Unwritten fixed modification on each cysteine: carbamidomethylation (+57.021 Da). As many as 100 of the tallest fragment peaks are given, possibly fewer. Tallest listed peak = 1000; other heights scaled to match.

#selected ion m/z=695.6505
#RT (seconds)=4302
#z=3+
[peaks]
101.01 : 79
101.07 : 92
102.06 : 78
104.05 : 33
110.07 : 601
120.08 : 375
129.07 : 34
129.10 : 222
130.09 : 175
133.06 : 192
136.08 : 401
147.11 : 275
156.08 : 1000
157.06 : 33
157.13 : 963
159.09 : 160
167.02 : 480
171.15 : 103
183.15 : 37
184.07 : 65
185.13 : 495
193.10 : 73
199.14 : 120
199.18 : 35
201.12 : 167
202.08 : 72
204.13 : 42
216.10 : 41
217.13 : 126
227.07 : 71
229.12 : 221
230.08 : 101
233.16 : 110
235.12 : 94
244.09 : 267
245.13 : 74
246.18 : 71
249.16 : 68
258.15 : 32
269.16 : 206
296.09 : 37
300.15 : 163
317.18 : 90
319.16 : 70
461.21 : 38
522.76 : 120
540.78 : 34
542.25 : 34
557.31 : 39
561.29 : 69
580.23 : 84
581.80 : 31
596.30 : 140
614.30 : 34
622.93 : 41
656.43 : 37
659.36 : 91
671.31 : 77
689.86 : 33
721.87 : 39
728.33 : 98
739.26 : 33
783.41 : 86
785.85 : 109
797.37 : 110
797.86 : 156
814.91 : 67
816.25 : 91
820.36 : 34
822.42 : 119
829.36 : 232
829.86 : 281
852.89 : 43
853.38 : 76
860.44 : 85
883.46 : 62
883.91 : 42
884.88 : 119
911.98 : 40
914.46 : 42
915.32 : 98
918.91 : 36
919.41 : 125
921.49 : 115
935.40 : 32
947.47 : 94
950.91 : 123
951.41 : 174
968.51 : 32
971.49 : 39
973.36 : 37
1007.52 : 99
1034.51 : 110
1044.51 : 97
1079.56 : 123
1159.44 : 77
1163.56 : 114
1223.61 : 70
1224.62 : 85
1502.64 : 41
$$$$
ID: ALDQSDNDM[Oxidation]SAVYRAYIH - 0.99
Mods: oxidation on M9
Elemental formula: C88H133N25O32S
Mass error: +1.3 ppm
Explained intensity: 47%
Cleavages seen: 12 of 17
Protein match: Cytokine-like nuclear factor N-PAC (GLYR1, Q49A26)
Location: 536-553
Organism: Homo sapiens
Residues whose order the peaks leave open: A1-L2, D8-M9, S10-A11, R14-Y16
Marked peaks:
101.07 → Q immonium
104.05 → M immonium
110.07 → H immonium
136.08 → Y immonium
156.08 → y1+
157.13 → a2+
185.13 → b2+
258.15 → internal SAV
269.16 → y2+
300.15 → b3+
659.36 → y5+
671.31 → y11++
728.33 → y12++
785.85 → y13++
797.37 → y14-CH4SO++
797.86 → y14-CH4SO++ 13C
820.36 → y14-H2O++
822.42 → y6+
829.36 → y14++
829.86 → y14++ 13C
884.88 → y15-NH3++
918.91 → y16-CH4SO++
921.49 → y7+
950.91 → y16++
951.41 → y16++ 13C
1079.56 → y9+

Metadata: Biological source: Homo sapiens. Fragmentation was carried out by HCD.